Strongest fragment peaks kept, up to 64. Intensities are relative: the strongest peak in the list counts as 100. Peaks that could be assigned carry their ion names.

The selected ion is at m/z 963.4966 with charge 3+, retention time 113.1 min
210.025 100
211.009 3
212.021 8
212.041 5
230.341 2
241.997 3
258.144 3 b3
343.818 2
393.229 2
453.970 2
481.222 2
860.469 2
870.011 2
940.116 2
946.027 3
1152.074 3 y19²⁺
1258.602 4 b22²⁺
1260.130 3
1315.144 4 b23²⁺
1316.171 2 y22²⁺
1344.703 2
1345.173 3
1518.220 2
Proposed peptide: SLGITNPEEIDRYSLRQEANNDILK
Confidence in the match: highly likely, 90%
Modified residues: none; Formula: C123H202N36O44; Calculated monoisotopic mass: 2887.4676 Da; Precursor error: +0.1 ppm; Backbone bonds with an ion: 4 of 24; From protein: UPF0325 protein YaeH (yaeH, P62769); Species: Escherichia coli; Residues the ladder does not order: S1-G3, I4-N6, P7-D22, L24-K25

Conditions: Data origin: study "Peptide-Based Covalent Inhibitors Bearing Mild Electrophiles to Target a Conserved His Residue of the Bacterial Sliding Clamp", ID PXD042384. The sample derives from Escherichia coli. Pull-down proteins precipitated in methanol/ammonium acetate, reduced with DTT, alkylated with iodoacetamide, trypsin-digested; nanoLC C18 145-min gradient on Q Exactive Plus, positive mode, DDA top 10 HCD. enzyme=trypsin.